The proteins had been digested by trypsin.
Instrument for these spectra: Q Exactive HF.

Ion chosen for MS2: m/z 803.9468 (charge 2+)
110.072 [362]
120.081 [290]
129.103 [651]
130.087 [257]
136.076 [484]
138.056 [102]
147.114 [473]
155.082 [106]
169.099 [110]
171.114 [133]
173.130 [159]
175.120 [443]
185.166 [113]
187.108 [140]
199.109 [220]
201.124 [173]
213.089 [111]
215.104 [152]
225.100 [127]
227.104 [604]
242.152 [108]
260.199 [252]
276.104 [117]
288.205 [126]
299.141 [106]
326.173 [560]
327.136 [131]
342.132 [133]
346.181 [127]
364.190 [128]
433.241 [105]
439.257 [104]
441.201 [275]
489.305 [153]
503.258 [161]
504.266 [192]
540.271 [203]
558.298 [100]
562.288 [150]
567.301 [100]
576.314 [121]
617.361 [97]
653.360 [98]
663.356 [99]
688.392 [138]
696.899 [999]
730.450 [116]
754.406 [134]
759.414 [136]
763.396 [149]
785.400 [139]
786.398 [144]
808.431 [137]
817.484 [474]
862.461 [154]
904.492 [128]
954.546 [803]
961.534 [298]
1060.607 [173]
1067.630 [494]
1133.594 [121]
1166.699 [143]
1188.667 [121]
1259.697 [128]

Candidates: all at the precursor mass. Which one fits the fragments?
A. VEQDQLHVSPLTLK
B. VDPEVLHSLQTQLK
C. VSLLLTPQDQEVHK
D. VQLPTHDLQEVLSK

B, VDPEVLHSLQTQLK. Number of matched b and y ions: 3 for A, 15 for B, 3 for C and 3 for D.

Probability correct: 99%
Ion assignments: 110.072: Imm-H | 129.103: y1-H2O | 130.087: y1-NH3 | 147.114: y1 | 173.130: internal SL-CO | 187.108: a2 | 199.109: internal PE-CO | 201.124: internal SL | 213.089: internal DP | 215.104: b2 | 225.100: internal HS | 227.104: internal PE | 242.152: internal LQ | 260.199: y2 | 326.173: internal PEV | 342.132: internal DPE | 439.257: internal PEVL | 441.201: b4 | 489.305: y4 | 540.271: b5 | 576.314: internal PEVLH | 617.361: y5 | 653.360: b6 | 688.392: y12-NH3++ | 696.899: y12++ | 730.450: y6 | 754.406: y13++ | 817.484: y7 | 954.546: y8 | 1067.630: y9 | 1166.699: y10